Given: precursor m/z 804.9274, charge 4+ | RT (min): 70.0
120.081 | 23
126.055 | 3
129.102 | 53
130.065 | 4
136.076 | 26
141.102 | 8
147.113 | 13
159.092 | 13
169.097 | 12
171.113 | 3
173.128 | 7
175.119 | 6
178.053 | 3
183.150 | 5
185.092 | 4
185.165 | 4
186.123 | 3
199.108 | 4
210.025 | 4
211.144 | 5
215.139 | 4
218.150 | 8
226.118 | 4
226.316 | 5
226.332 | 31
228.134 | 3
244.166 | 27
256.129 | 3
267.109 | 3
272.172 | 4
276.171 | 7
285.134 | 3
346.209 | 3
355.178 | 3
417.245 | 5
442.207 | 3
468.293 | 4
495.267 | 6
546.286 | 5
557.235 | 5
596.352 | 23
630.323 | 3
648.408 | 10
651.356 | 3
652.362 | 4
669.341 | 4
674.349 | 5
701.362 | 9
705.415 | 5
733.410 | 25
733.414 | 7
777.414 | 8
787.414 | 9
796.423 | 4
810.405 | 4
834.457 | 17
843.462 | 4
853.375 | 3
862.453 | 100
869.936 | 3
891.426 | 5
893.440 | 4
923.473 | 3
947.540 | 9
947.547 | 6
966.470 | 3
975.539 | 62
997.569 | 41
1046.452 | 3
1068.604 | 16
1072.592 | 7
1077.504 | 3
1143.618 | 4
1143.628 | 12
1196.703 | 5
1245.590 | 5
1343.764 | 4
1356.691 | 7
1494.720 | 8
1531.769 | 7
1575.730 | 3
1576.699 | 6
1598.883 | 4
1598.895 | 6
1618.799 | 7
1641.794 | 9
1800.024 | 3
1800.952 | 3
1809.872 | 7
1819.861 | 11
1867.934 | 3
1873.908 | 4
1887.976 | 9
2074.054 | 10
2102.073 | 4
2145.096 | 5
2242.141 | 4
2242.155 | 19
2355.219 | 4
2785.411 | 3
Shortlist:
* RTPLQHELPAWSDSPSAFKAPLLQEAQAK - 0.99
Molecular formula: C145H226N40O43; Theoretical neutral mass: 3215.6727 Da; Error: +2.4 ppm; Matched intensity: 66%; Observed mass: 3215.680 Da
Matched peaks:
m/z 862.45: b7
m/z 975.54: b8
m/z 129.10: y1-18
m/z 997.57: y9
m/z 733.41: b6
m/z 120.08: Imm-F
m/z 596.35: b5
m/z 2242.16: y21
m/z 834.46: y16-18^2
m/z 1068.60: y10
m/z 159.09: Imm-W
m/z 147.11: y1
m/z 169.10: internal PA
m/z 1143.63: b10
m/z 2074.05: y19
m/z 947.54: a8
m/z 1887.98: y18
m/z 141.10: internal PA-28
m/z 218.15: y2
m/z 1531.77: b13
m/z 276.17: internal FK
m/z 1618.80: b14
m/z 1072.59: b9
m/z 1598.90: y15
m/z 211.14: internal PL
m/z 546.29: y5
m/z 2145.10: y20
m/z 705.42: a6
m/z 417.25: y4
m/z 557.24: internal PAWSD
m/z 674.35: y6
m/z 1196.70: y11
m/z 183.15: internal PL-28
m/z 1873.91: b17
m/z 468.29: b4
m/z 652.36: internal PLLQEA
m/z 843.46: y16^2
m/z 893.44: b16-17^2
m/z 2355.22: y22
m/z 1343.76: y12
m/z 185.09: internal SP
m/z 199.11: internal TP
m/z 355.18: internal PAW
m/z 346.21: y3
m/z 442.21: internal PAWS
m/z 267.11: internal HE
m/z 1800.95: y17
m/z 256.13: internal PSA
m/z 171.11: internal TP-28

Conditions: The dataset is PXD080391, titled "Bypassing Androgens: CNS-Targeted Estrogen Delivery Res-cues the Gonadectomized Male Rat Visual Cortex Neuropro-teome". The specimen is from Rattus norvegicus. The sample: strain: Brown Norway; material: visual cortex; treatment: orchiectomy. Digestion enzyme: trypsin. MS used: Orbitrap Exploris 480.